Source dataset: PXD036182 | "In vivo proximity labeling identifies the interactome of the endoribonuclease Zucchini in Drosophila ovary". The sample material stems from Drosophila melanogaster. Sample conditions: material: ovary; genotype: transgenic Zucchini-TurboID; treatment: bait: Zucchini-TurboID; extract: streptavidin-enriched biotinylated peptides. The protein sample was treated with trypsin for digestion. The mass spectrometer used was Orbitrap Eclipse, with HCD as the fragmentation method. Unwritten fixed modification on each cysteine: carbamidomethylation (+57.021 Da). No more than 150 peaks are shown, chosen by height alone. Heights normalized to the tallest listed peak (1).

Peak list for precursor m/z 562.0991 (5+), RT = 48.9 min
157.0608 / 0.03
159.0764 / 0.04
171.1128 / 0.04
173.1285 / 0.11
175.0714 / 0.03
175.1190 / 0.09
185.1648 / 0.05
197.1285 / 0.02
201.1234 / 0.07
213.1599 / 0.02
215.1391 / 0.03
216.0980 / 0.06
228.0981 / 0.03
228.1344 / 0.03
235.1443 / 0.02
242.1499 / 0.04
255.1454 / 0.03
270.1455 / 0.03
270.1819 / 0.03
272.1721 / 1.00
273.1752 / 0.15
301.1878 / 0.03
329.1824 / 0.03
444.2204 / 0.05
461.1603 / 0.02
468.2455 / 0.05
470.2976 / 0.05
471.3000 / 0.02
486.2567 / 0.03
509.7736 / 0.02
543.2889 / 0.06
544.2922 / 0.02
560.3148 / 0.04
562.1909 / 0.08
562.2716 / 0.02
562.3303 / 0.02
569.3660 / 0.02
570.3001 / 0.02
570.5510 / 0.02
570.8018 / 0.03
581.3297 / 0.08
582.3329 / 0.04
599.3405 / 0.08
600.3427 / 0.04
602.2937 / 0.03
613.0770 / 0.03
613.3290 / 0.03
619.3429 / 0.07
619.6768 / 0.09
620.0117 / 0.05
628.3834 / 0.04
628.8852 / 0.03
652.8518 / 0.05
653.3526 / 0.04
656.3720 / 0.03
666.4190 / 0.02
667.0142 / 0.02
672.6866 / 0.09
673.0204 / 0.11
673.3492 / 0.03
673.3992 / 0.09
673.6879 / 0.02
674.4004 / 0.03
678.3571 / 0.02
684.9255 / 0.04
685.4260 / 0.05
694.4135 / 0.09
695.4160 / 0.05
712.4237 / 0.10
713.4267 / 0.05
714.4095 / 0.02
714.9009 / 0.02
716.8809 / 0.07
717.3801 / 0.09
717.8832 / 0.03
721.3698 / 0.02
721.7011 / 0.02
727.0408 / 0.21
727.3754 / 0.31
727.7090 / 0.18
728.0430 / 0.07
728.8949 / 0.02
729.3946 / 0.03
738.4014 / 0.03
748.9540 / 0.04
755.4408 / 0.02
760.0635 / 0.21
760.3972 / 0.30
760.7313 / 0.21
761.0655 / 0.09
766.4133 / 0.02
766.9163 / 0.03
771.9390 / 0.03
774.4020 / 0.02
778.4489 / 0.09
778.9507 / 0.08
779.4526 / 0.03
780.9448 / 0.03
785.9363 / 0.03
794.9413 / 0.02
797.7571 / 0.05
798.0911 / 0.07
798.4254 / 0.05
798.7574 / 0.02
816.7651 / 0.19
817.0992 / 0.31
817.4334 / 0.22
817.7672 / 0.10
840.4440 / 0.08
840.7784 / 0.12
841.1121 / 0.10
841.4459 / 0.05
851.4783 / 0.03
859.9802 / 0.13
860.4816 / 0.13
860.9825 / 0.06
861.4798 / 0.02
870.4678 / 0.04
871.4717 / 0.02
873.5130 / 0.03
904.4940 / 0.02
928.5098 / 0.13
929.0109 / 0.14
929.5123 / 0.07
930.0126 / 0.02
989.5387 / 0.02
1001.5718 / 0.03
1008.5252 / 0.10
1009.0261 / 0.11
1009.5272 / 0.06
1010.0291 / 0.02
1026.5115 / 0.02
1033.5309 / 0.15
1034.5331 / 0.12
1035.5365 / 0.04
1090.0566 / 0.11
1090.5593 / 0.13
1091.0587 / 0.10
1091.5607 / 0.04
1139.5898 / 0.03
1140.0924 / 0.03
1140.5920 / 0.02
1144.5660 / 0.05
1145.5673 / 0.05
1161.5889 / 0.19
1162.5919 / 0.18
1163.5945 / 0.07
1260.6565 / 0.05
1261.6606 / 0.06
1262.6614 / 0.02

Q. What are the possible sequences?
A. LSSAGLVYCHYGERVIQSILQREK
Match confidence: confident

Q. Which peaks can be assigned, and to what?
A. a2 at 173.1285; b2 at 201.1234; int SAG at 216.0980; int AGL at 242.1499; b3-H2O at 270.1455; int GLV at 270.1819; int IQS at 329.1824; int YCH at 461.1603; y4-NH3 at 543.2889; y4-NH3 M+1 at 544.2922; y4 at 560.3148; y15³⁺ at 619.3429; y15³⁺ M+1 at 619.6768; y15³⁺ M+2 at 620.0117; y5-NH3 at 656.3720; y16³⁺ at 672.6866; y16³⁺ M+1 at 673.0204; y16³⁺ M+2 at 673.3492; y5 at 673.3992; y16³⁺ M+3 at 673.6879; y5 M+1 at 674.4004; y17³⁺ at 727.0408; y17³⁺ M+1 at 727.3754; y17³⁺ M+2 at 727.7090; y17³⁺ M+3 at 728.0430; y18³⁺ at 760.0635; y18³⁺ M+1 at 760.3972; y18³⁺ M+2 at 760.7313; y18³⁺ M+3 at 761.0655; y13²⁺ at 778.4489; y13²⁺ M+1 at 778.9507; y13²⁺ M+2 at 779.4526; y19³⁺ at 797.7571; y19³⁺ M+1 at 798.0911; y19³⁺ M+2 at 798.4254; y19³⁺ M+3 at 798.7574; y20³⁺ at 816.7651; y20³⁺ M+1 at 817.0992; y20³⁺ M+2 at 817.4334; y20³⁺ M+3 at 817.7672; y21³⁺ at 840.4440; y21³⁺ M+1 at 840.7784; y21³⁺ M+2 at 841.1121; y21³⁺ M+3 at 841.4459; y14²⁺ at 859.9802; y14²⁺ M+1 at 860.4816; y14²⁺ M+2 at 860.9825; y14²⁺ M+3 at 861.4798; y7 at 873.5130; y15²⁺ at 928.5098; y15²⁺ M+1 at 929.0109; y15²⁺ M+2 at 929.5123; y15²⁺ M+3 at 930.0126; y8 at 1001.5718; y16²⁺ at 1008.5252; y16²⁺ M+1 at 1009.0261; y16²⁺ M+2 at 1009.5272; y16²⁺ M+3 at 1010.0291; y17²⁺ at 1090.0566; y17²⁺ M+1 at 1090.5593; y17²⁺ M+2 at 1091.0587; y17²⁺ M+3 at 1091.5607; y18²⁺ at 1139.5898; y18²⁺ M+1 at 1140.0924; y18²⁺ M+2 at 1140.5920
Likely co-fragmented peptide: EIKDILVQYDRTLLVGDPR (4+, m/z 561.57): y1 at 175.1190; y2 at 272.1721; y4 at 444.2204; b4 at 486.2567; b5 at 599.3405; b6 at 712.4237